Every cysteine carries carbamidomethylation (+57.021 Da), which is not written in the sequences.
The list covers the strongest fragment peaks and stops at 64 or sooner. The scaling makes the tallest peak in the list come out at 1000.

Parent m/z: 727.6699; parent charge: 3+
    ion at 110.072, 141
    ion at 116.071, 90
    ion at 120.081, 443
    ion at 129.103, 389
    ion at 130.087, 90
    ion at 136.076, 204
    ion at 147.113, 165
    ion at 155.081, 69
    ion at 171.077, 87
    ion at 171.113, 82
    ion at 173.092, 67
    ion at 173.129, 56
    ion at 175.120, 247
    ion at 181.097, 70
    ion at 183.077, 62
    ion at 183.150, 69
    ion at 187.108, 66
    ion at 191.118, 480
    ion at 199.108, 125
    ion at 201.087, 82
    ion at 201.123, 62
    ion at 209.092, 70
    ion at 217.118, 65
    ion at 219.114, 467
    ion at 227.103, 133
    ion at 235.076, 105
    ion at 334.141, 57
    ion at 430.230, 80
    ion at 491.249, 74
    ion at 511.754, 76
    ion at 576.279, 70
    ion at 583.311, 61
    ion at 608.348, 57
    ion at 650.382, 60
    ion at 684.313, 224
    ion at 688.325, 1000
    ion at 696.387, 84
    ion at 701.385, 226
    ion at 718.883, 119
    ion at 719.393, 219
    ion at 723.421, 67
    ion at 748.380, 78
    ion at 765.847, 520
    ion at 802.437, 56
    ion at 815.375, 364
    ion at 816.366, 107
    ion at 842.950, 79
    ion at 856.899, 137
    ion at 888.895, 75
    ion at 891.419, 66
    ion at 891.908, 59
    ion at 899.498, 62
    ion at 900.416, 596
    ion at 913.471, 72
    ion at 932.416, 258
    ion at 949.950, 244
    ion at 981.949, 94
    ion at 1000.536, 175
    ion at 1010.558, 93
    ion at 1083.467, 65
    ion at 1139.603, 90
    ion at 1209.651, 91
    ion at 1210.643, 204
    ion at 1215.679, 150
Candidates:
1. AFVSM[Oxidation]VYSEEGAEDRTFAR (prob. 99%)
Modifications: oxidation on M5
Elemental formula: C94H141N25O33S
Calculated monoisotopic mass: 2179.9844 Da
Error: +1.6 ppm
Share of listed intensity explained: 45%
Bond coverage: 10 of 18
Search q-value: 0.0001
Protein: Structural maintenance of chromosomes protein 1A (SMC1A, Q14683)
Location: 78-96
Taxon: Homo sapiens
What each peak is:
175.120  y1+
650.382  y5+
511.754  y9++
576.279  y10++
684.313  y12++
765.847  y13++
815.375  y14++
888.895  y15++
932.416  y16++
981.949  y17++
219.114  b2+
748.380  y6-NH3+
856.899  y15-CH4SO++
900.416  y16-CH4SO++
949.950  y17-CH4SO++
191.118  a2+
120.081  imm. F
136.076  imm. Y

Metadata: This sample is of Homo sapiens origin. Conditions of this sample: material: integrin adhesion complexes from keratinocytes; time: 72 h culture; extract: DTBP-crosslinked integrin adhesion complex isolation, in-gel trypsin digestion. The sample was digested using trypsin. What were the spectra measured on? Q Exactive HF.